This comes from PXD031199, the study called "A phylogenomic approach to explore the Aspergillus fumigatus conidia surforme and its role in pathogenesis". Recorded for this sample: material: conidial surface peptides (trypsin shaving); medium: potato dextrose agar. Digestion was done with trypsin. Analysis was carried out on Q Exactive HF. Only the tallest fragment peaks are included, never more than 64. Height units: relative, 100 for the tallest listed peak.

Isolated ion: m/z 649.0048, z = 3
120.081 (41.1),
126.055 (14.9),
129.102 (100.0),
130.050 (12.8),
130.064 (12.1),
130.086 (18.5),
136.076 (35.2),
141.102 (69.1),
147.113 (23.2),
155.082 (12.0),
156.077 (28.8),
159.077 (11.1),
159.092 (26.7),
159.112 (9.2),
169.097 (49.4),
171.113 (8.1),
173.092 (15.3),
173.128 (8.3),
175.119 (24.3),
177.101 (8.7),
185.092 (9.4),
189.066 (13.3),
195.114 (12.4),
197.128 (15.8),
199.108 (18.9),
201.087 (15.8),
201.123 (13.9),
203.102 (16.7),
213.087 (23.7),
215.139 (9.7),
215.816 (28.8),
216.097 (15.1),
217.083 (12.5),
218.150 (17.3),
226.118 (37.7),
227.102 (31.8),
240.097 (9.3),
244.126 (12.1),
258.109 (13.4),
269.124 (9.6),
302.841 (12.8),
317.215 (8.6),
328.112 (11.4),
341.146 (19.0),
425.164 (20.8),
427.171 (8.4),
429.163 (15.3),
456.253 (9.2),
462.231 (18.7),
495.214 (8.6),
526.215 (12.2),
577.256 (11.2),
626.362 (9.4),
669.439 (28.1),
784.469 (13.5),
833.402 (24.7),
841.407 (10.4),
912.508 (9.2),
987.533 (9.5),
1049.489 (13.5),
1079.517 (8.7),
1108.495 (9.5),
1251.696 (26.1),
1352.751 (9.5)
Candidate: APPPDDTPELQDARPVVK, probability 90%
Calculated monoisotopic mass: 1943.9953 Da
Precursor mass error: -1.4 ppm
Bond coverage: 7 of 17
Precursor neutral mass: 1943.993 Da
Order taken from the database: A1-P2, P3-D6, P8-Q11, A13-P15
Interpreted peaks: 129.102 y1-H2O+; 130.086 y1-NH3+; 141.102 a2+; 147.113 y1+; 169.097 b2+; 173.128 y3++; 328.112 int. PDD; 425.164 int. PPDD; 429.163 int. PDDT; 526.215 int. PPDDT; 626.362 y11++; 669.439 y6+; 784.469 y7+; 841.407 b16-H2O++; 1251.696 y11+; 1352.751 y12+